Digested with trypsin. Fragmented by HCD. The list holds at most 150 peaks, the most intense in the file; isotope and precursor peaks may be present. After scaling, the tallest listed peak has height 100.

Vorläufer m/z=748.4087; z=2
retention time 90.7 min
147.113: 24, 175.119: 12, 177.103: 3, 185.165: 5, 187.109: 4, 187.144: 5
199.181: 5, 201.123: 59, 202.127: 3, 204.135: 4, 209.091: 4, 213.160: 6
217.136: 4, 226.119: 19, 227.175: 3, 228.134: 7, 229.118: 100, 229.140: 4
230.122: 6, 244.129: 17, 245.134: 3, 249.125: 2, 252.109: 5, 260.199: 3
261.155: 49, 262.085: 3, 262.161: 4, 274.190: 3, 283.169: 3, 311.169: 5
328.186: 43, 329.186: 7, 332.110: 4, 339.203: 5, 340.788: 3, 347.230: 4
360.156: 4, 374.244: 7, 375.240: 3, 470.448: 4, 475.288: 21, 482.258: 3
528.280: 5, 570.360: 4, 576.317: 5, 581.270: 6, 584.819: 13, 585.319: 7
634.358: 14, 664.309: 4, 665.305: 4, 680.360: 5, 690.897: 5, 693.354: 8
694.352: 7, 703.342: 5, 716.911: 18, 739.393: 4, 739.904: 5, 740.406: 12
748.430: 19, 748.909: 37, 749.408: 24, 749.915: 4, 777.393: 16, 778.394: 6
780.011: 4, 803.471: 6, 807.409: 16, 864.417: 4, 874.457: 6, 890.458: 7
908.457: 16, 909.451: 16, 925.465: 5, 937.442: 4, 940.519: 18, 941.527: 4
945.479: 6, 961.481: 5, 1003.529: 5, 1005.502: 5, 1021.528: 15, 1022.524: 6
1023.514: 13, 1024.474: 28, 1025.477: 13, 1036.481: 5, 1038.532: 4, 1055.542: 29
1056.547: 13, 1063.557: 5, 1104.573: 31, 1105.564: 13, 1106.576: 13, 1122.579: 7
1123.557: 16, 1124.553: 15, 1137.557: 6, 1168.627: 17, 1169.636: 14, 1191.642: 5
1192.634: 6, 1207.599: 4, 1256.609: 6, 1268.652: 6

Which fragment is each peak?
147.113 is y(1) | 261.155 is y(2) | 374.244 is y(3) | 475.288 is y(4) | 803.471 is y(7) | 940.519 is y(8) | 1055.542 is y(9) | 528.280 is y(9)(2+) | 1168.627 is y(10) | 584.819 is y(10)(2+) | 634.358 is y(11)(2+) | 690.897 is y(12)(2+) | 229.118 is b(2) | 328.186 is b(3) | 693.354 is b(6) | 807.409 is b(7) | 908.457 is b(8) | 1021.528 is b(9) | 1122.579 is b(10) | 244.129 is y(2)-17 | 570.360 is y(5)-18 | 1038.532 is y(9)-17 | 576.317 is y(10)-17(2+) | 1003.529 is b(9)-18 | 1104.573 is b(10)-18 | 201.123 is a(2) | 739.393 is prec-18(2+) | 739.904 is prec-17(2+) | 185.165 is internal LV-28 | 213.160 is internal LV | 228.134 is internal IN | 252.109 is internal HN | 202.127 is a(2) iso1 | 230.122 is b(2) iso1 | 245.134 is y(2)-17 iso1 | 262.161 is y(2) iso1 | 585.319 is y(10)(2+) iso1 | 694.352 is b(6) iso1 | 941.527 is y(8) iso1 | 1022.524 is b(9) iso1 | 1056.547 is y(9) iso1 | 1169.636 is y(10) iso1

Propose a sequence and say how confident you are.
- DLVIDHNTITINK - 99%
Apparently also in the isolation window: VEMISFSEGNAGGAK, charge 2, m/z 748.85; its peaks: 360.156 is b(3) | 937.442 is y(10) | 1024.474 is y(11) | 1137.557 is y(12)